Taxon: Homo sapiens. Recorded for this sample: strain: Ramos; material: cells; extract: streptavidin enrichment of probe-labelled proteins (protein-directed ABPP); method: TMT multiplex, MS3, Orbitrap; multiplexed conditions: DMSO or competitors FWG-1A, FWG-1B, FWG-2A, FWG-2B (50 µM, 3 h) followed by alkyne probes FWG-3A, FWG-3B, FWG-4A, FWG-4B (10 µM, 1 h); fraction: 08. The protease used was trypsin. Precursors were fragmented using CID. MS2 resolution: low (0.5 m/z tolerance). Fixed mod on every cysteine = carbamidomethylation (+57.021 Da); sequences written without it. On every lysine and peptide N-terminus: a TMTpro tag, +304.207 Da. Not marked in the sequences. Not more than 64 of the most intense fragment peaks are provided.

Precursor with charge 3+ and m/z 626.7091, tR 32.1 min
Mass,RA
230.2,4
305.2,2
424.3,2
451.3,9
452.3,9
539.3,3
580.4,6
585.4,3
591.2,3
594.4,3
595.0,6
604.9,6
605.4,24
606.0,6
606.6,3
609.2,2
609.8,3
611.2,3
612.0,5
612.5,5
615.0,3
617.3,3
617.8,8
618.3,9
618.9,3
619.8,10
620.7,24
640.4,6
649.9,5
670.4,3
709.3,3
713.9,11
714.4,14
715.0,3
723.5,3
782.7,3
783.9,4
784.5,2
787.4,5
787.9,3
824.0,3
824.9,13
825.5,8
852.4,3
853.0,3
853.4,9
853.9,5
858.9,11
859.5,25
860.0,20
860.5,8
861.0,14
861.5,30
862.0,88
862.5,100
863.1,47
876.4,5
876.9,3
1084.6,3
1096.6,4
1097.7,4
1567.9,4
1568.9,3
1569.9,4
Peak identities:
- 451.3: y1 +K
- 580.4: y2 +E
- 709.3: y3 +E
- 619.8: y5^2+ +PK
- 670.4: y6^2+ +T
- 713.9: y7^2+ +S
- 452.3: b1 +F
- 539.3: b2 +S
- 640.4: b3 +T
- 585.4: b5^2+ +PK
- 649.9: b6^2+ +E
- 424.3: a1
- 612.5: a3
Peptide call: FSTPKEEK
Estimated probability: 0.90
Modified residues: only the fixed ones | Precursor error: -1.3 ppm | Cleavages seen: 6 of 7 | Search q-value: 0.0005 | Organism: Homo sapiens